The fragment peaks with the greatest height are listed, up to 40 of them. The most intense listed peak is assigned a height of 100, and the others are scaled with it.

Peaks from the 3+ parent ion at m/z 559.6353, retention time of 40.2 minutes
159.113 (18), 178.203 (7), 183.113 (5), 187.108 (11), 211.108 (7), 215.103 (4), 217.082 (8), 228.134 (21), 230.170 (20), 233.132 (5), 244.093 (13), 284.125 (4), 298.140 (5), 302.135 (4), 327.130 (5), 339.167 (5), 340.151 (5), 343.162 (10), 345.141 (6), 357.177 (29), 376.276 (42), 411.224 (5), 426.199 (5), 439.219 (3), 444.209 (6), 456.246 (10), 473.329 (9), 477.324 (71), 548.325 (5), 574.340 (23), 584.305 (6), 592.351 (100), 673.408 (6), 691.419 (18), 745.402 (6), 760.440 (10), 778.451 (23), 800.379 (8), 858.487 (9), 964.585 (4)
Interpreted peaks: 376.276 (y1 +K(tmt)), 477.324 (y2 +T), 592.351 (y3 +D), 691.419 (y4 +V), 778.451 (y5 +S), 228.134 (b2 +IN), 357.177 (b3 +E), 456.246 (b4 +V), 584.305 (b5 +Q), 800.379 (b7 +TD), 574.340 (y3-H2O), 673.408 (y4-H2O), 760.440 (y5-H2O), 211.108 (b2-NH3), 339.167 (b3-H2O), 340.151 (b3-NH3), 439.219 (b4-NH3), 159.113 (internal VS-CO), 187.108 (internal VS), 215.103 (internal DV), 217.082 (internal TD), 244.093 (internal NE), 284.125 (internal DVS-H2O), 302.135 (internal DVS), 327.130 (internal QTD-H2O), 343.162 (internal NEV), 345.141 (internal QTD), 444.209 (internal VQTD), 230.170 (intact tag)
Rank 1: INEVQTDVSVDTK(tmt)
Estimated probability: 99%
Formula: C68[13C]4H122N17[15N]O27
Monoisotopic mass: 1675.8831 Da
Precursor mass error: +0.6 ppm
Bond coverage: 10 of 12
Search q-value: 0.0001
Precursor neutral mass: 1675.884 Da
Stretches of unproven order: I1-N2, T6-D7

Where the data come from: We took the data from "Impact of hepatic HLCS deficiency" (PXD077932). Sample organism: Mus musculus. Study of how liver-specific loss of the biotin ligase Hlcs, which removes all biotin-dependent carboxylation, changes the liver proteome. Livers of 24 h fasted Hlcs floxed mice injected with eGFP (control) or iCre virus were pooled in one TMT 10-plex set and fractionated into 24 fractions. Recorded for this sample: run type: fraction series; material: liver; genotype: Hlcs floxed; time: 24 h fasted; tmt mix: eGFP-injected control and iCre-injected Hlcs liver knockout; fraction: 5. Digestion: trypsin. Precursors were fragmented using HCD; instrument: Orbitrap Fusion Lumos.